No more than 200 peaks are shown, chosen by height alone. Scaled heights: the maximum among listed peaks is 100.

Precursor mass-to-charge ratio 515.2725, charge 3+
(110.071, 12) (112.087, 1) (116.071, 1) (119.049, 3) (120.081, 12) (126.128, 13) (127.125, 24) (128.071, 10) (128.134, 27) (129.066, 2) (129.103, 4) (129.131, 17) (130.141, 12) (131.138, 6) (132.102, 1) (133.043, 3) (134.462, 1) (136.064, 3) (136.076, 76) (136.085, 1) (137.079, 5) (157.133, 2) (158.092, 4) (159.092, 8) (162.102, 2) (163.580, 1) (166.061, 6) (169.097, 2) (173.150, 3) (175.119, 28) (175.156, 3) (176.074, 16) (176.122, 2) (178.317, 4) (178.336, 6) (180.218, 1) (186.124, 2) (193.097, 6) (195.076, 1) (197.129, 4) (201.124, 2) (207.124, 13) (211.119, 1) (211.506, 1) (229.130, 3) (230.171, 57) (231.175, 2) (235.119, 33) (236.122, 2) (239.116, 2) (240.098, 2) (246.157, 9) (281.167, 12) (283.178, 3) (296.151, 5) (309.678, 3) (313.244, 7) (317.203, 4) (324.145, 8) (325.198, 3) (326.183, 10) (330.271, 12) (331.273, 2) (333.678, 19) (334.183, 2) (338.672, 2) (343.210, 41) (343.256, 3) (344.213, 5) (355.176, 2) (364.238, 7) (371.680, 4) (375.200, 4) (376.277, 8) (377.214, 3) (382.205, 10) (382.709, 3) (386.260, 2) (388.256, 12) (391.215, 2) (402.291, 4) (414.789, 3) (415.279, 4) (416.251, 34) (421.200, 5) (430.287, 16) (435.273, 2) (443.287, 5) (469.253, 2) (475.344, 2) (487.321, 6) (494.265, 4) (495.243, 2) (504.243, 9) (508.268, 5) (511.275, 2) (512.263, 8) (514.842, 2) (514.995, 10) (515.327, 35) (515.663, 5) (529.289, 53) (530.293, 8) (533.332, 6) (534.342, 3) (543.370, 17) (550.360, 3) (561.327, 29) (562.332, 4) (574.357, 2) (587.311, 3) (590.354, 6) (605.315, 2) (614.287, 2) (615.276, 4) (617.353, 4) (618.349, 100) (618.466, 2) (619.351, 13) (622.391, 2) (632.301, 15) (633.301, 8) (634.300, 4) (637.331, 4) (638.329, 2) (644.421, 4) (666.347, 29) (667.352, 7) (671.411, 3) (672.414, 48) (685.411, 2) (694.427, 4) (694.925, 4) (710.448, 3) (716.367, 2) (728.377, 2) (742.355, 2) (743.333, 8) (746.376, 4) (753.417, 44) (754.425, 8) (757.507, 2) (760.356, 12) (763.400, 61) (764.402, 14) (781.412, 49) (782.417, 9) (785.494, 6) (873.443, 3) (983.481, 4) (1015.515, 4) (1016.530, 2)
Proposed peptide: (+229.16)-MK(+72.02)GYPHWPAR (prob. 0.75); or something unlisted (prob. 0.25)
Ion assignments: 618.349 is b3, 136.076 is immonium Y, 763.400 is y6, 230.171 is intact tag, 529.289 is y4, 781.412 is b4, 753.417 is a4, 343.210 is y3, 235.119 is int(PH), 666.347 is y5, 561.327 is b2, 175.119 is y1, 128.134 is tag reporter, 127.125 is tag reporter, 333.678 is y5²⁺, 129.131 is tag reporter, 764.402 is y6 iso1, 126.128 is tag reporter, 619.351 is b3 iso1, 207.124 is int(PH-CO), 110.071 is immonium H, 281.167 is b2²⁺, 130.141 is tag reporter, 382.205 is y6²⁺, 326.183 is y3-NH3, 782.417 is b4 iso1, 246.157 is y2, 530.293 is y4 iso1, 754.425 is a4 iso1, 159.092 is immonium W, 512.263 is y4-NH3, 324.145 is int(HW), 667.352 is y5 iso1, 590.354 is a3, 131.138 is tag reporter, 533.332 is a2, 344.213 is y3 iso1, 296.151 is int(HW-CO), 508.268 is b6²⁺, 421.200 is int(PHW), 137.079 is immonium Y iso1, 983.481 is y8, 562.332 is b2 iso1, 158.092 is y1-NH3, 746.376 is y6-NH3, 229.130 is y2-NH3, 382.709 is y6²⁺ iso1, 325.198 is y3-H2O, 309.678 is b3²⁺, 236.122 is int(PH) iso1, 511.275 is y4-H2O, 231.175 is intact tag iso1, 169.097 is int(PA), 355.176 is int(WPA), 176.122 is y1 iso1, 112.087 is immonium R-NH3

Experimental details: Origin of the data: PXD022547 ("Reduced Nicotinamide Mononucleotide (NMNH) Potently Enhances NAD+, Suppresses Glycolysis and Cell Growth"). The sample originates from Homo sapiens. Recorded for this sample: material: cultured cells. Digestion of the proteins employed trypsin. MS2 spectra: HCD, acquired on Orbitrap Fusion Lumos.